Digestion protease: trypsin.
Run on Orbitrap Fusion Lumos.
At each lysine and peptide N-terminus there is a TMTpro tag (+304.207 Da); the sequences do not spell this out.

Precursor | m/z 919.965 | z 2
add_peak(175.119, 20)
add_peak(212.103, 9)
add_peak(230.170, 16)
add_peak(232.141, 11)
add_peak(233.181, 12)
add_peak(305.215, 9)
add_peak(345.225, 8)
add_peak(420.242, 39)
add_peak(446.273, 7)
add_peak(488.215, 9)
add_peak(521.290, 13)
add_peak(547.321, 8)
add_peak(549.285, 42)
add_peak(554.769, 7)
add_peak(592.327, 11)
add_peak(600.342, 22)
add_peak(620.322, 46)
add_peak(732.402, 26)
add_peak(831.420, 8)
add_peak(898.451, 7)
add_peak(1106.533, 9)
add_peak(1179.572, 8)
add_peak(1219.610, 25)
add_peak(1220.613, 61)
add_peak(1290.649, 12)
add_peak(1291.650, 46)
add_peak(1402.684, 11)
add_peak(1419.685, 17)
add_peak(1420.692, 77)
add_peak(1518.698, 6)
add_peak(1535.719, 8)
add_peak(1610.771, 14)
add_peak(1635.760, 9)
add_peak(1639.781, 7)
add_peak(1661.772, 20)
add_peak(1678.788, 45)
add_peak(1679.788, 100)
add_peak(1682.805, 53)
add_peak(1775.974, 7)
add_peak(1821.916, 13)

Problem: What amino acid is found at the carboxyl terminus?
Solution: Arginine (R).

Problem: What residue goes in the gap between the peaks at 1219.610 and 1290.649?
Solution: Observed 71.039, residue mass 71.037, matched to alanine (A).

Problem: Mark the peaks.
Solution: 175.119: y1; 232.141: y2; 345.225: y3; 446.273: y4; 547.321: y5; 732.402: y7; 1219.610: y11; 1290.649: y12; 1419.685: y13; 420.242: b1; 549.285: b2; 620.322: b3; 831.420: b5; 521.290: a2; 592.327: a3; 488.215: internal PNFE; 305.215: tag ion

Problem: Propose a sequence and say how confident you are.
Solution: DEAPNFEANTTIGR
Posterior probability: 0.99

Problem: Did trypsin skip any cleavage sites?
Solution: No site was missed.

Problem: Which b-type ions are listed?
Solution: b1, b2, b3 and b5.

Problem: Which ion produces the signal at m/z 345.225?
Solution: At m/z 345.225: y3, corresponding to the last 3 residues (IGR), charge 1+.

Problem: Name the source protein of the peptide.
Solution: Peroxiredoxin-6 (Prdx6, O08709), residues 9 to 22.